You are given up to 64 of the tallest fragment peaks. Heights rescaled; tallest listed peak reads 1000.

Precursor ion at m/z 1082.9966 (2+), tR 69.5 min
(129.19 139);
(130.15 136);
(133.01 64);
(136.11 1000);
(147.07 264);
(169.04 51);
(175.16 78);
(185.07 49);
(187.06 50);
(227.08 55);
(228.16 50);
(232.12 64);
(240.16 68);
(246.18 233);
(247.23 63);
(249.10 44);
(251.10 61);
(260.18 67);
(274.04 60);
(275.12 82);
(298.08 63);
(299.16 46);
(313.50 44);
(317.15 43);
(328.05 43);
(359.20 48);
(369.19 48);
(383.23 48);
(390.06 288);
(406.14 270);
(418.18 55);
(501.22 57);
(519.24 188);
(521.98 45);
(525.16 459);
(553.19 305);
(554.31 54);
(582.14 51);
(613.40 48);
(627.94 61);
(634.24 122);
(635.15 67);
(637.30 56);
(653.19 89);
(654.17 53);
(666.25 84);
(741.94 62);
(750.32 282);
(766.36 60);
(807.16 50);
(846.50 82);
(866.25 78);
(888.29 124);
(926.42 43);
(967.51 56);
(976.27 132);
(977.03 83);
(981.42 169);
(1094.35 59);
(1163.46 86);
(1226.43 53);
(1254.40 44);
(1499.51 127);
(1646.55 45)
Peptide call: [Glu->pyro-Glu]-EYDYLPEAAREPDDLC[Carbamidomethyl]VK
Probability correct: 75%
Peaks accounted for:
- imm Y, 136.11
- y1, 147.07
- y2, 246.18
- b2, 275.12
- b3, 390.06
- y3, 406.14
- y4-H2O, 501.22
- y4, 519.24
- a4, 525.16
- b4, 553.19
- b4+i, 554.31
- y5, 634.24
- y5+i, 635.15
- y11(2+), 637.30
- b5, 666.25
- y13(2+), 750.32
- y7, 846.50
- y15(2+), 888.29
- y13, 1499.51
- b14, 1646.55

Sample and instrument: Taxonomy: Salmonella phage SPN3US. Sample conditions: material: cells; medium: M9CA medium with glucose. Digestion enzyme: trypsin. Instrument used: Orbitrap Fusion Lumos. Fragment tolerance: 0.5 m/z.